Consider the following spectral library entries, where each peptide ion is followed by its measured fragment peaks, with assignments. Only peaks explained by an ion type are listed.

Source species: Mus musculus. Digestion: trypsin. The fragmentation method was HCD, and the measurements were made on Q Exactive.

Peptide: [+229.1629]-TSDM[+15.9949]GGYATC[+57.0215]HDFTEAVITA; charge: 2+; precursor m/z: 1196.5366
MZ 110.072 INT 70 <imm(H)> | MZ 136.076 INT 24 <imm(Y)> | MZ 230.170 INT 67 <whole tag> | MZ 302.135 INT 9 <TEA internal> | MZ 303.222 INT 10 <a(1)> | MZ 331.218 INT 23 <b(1)> | MZ 413.124 INT 29 <C[+57.0215]HD internal> | MZ 418.250 INT 16 <b(2)>
MZ 505.282 INT 10 <a(3)> | MZ 514.172 INT 15 <TC[+57.0215]HD internal> | MZ 533.277 INT 100 <b(3)> | MZ 730.362 INT 22 <b(6)-CH4SO> | MZ 762.308 INT 13 <b(12)-H2O 2+> | MZ 771.313 INT 47 <b(12) 2+> | MZ 794.357 INT 15 <b(6)> | MZ 844.849 INT 16 <b(13) 2+>
MZ 845.352 INT 23 <b(13) 2+ M+1> | MZ 886.367 INT 16 <b(14)-H2O 2+> | MZ 893.420 INT 30 <b(7)-CH4SO> | MZ 950.889 INT 10 <b(15)-H2O 2+> | MZ 951.388 INT 16 <b(15)-H2O 2+ M+1> | MZ 957.417 INT 18 <b(7)> | MZ 959.890 INT 14 <b(15) 2+> | MZ 960.393 INT 19 <b(15) 2+ M+1>
MZ 1028.456 INT 16 <b(8)> | MZ 1065.506 INT 21 <b(9)-CH4SO> | MZ 1129.505 INT 12 <b(9)> | MZ 1225.539 INT 14 <b(10)-CH4SO>
Confidence in the match: confident

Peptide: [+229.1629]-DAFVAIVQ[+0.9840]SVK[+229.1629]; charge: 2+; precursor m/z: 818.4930
MZ 120.081 INT 15 <imm(F)> | MZ 187.108 INT 6 <SV internal> | MZ 230.170 INT 100 <whole tag> | MZ 345.197 INT 38 <b(1)> | MZ 376.276 INT 53 <y(1)> | MZ 388.240 INT 14 <a(2)> | MZ 416.235 INT 36 <b(2)> | MZ 475.346 INT 11 <y(2)>
MZ 535.308 INT 15 <a(3)> | MZ 562.377 INT 22 <y(3)> | MZ 563.304 INT 47 <b(3)> | MZ 634.378 INT 10 <a(4)> | MZ 662.377 INT 27 <b(4)> | MZ 691.419 INT 14 <y(4)> | MZ 733.409 INT 36 <b(5)> | MZ 790.488 INT 12 <y(5)>
MZ 846.493 INT 16 <b(6)> | MZ 903.572 INT 7 <y(6)> | MZ 945.558 INT 7 <b(7)> | MZ 974.611 INT 10 <y(7)>
Confidence in the match: confident